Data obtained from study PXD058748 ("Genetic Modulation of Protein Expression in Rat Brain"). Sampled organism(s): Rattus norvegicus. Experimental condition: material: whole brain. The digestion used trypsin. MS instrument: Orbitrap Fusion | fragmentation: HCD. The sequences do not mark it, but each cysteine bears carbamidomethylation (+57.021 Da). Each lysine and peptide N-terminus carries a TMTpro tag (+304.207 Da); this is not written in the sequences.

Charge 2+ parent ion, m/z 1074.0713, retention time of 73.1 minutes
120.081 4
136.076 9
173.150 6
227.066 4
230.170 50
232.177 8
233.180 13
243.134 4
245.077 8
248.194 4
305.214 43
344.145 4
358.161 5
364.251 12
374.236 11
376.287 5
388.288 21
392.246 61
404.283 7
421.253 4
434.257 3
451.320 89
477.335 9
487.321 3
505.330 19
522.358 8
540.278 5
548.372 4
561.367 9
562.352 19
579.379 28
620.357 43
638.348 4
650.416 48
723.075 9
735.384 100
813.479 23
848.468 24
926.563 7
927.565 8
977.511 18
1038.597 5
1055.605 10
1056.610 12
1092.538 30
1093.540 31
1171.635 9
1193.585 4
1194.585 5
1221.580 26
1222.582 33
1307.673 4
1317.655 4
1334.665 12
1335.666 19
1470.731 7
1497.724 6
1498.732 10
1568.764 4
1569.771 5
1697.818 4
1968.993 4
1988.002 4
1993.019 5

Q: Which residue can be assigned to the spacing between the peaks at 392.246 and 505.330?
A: It works out to 113.084, which fits leucine or isoleucine (L/I) (residue mass 113.084).

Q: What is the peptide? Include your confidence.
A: SIDDLEDELYAQK
Reliability: 0.99

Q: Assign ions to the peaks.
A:
136.08	imm(Y)
227.07	internal ED-H2O
243.13	internal LE
245.08	internal ED
305.21	intact tag
344.15	internal IDD
358.16	internal DLE
364.25	a1
392.25	b1
451.32	y1
477.34	a2
487.32	b2-H2O
505.33	b2
561.37	y2-H2O
562.35	y2-NH3
579.38	y2
620.36	b3
650.42	y3
735.38	b4
813.48	y4
848.47	b5
926.56	y5
927.57	y5 iso1
977.51	b6
1055.61	y6
1056.61	y6 iso1
1092.54	b7
1093.54	b7 iso1
1193.59	a8
1194.59	a8 iso1
1221.58	b8
1222.58	b8 iso1
1334.67	b9
1335.67	b9 iso1
1497.72	b10
1498.73	b10 iso1
1568.76	b11
1569.77	b11 iso1

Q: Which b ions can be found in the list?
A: b1, b2, b3, b4, b5, b6, b7, b8, b9, b10 and b11.

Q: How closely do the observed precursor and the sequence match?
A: Error -0.5 ppm vs. calculated m/z 1074.0718.